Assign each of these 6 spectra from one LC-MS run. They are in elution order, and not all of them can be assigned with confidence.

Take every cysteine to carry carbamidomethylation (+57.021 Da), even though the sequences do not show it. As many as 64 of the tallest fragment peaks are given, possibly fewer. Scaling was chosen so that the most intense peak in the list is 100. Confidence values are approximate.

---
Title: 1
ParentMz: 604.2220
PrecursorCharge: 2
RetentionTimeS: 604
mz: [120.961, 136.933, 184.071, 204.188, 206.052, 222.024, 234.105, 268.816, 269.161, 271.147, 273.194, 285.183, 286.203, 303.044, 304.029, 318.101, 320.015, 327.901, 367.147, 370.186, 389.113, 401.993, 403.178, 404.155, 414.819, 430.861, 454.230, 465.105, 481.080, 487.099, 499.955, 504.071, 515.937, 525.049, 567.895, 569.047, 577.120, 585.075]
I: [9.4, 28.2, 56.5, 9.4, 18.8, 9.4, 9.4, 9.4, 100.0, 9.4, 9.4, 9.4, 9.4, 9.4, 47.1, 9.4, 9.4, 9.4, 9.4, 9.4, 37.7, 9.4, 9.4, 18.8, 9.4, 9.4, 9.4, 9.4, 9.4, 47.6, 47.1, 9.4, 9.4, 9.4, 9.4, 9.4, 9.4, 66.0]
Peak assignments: no assignments
Top hit: unassigned

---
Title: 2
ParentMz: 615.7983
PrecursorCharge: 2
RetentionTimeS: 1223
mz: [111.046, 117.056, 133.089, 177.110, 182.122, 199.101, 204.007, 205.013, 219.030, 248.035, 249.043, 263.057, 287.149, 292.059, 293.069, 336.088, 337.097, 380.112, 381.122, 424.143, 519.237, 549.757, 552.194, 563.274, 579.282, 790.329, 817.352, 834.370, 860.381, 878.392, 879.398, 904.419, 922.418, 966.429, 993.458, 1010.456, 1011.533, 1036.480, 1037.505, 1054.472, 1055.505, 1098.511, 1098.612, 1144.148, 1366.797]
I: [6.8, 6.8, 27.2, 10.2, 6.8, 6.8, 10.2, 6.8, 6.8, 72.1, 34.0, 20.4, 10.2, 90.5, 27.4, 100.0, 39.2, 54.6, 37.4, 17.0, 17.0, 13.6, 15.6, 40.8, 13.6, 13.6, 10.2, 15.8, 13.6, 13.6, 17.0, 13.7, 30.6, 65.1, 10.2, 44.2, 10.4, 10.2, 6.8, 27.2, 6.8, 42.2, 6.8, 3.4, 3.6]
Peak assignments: no assignments
Top hit: no peptide assigned

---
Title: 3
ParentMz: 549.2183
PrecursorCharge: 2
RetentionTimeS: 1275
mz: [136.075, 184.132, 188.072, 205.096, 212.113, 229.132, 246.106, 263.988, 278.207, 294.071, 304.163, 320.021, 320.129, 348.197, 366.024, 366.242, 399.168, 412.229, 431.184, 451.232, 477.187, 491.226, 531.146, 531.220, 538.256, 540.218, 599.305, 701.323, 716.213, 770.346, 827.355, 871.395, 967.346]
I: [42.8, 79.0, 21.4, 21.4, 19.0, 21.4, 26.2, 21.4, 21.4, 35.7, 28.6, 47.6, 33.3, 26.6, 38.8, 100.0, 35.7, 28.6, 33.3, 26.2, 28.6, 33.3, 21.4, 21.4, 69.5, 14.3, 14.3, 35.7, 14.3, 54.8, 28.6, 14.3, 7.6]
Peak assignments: y2 at 304.163, y3 at 451.232, y4 at 538.256, y5 at 701.323, y6-H3PO4 at 770.346, y7-H3PO4 at 871.395, precursor-H2O++ at 540.218, immonium Y at 136.075
Top hit: QTS(+79.97)YSFER, probability 90% or QT(+79.97)SYSFER, probability 5%
Molecular formula: C44H65N12O19P
Mass error: -0.6 ppm
Order taken from the database: Q1-S3, E7-R8

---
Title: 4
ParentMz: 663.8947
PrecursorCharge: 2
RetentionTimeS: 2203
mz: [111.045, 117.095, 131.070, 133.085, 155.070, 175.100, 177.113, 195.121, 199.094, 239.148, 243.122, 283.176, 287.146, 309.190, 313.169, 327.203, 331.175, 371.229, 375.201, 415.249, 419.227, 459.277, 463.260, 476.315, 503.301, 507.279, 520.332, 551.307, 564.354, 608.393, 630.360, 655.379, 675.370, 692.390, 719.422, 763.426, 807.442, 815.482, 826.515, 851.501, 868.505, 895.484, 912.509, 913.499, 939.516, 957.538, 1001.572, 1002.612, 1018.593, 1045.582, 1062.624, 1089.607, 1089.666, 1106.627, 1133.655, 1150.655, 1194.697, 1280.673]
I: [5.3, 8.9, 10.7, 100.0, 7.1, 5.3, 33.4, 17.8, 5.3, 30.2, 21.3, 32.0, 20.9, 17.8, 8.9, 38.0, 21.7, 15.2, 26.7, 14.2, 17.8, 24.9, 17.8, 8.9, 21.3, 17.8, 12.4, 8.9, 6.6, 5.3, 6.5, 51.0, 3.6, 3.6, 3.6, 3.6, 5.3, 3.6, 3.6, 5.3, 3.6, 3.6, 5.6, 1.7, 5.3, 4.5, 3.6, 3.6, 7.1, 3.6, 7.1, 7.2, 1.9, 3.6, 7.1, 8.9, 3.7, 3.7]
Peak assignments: no assignments
Top hit: not identified

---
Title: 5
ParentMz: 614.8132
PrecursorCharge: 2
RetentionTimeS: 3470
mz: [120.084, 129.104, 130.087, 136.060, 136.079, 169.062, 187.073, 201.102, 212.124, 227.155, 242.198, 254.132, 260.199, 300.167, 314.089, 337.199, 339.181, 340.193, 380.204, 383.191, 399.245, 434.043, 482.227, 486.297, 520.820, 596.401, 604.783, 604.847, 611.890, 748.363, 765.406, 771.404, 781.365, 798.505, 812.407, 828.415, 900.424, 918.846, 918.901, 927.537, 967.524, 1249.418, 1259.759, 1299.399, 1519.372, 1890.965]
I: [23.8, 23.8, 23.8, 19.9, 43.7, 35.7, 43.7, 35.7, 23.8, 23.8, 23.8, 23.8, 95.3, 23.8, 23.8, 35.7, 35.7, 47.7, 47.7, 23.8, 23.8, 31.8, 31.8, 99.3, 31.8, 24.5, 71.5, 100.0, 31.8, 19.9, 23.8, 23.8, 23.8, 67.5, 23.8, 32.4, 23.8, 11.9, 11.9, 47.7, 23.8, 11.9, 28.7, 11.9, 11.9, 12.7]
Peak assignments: no assignments
Top hit: no reliable match

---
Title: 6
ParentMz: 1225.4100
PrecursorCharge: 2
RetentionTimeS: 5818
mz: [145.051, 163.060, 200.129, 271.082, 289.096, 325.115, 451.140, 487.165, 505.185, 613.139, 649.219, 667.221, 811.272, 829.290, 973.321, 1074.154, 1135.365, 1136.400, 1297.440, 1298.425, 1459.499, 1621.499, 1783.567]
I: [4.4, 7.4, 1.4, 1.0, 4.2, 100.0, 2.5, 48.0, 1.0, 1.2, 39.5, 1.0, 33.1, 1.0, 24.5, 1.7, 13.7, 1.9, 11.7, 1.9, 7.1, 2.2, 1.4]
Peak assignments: no assignments
Top hit: no confident match

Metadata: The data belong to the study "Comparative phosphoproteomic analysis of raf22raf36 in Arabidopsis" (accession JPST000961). The sample under study is from Arabidopsis thaliana. The study examines how the Raf-like kinases Raf36 and Raf22, which act downstream of SnRK2 kinases, shape abscisic acid (ABA) signalling in Arabidopsis. Phosphoproteomes of wild-type and raf22raf36-1 double mutant plants were compared to find proteins phosphorylated downstream of these kinases. Phosphopeptide-enriched protein digests from Arabidopsis plants analysed by LC-MS/MS on a TripleTOF 5600. The sample was digested using trypsin. The peptides were measured on TripleTOF 5600.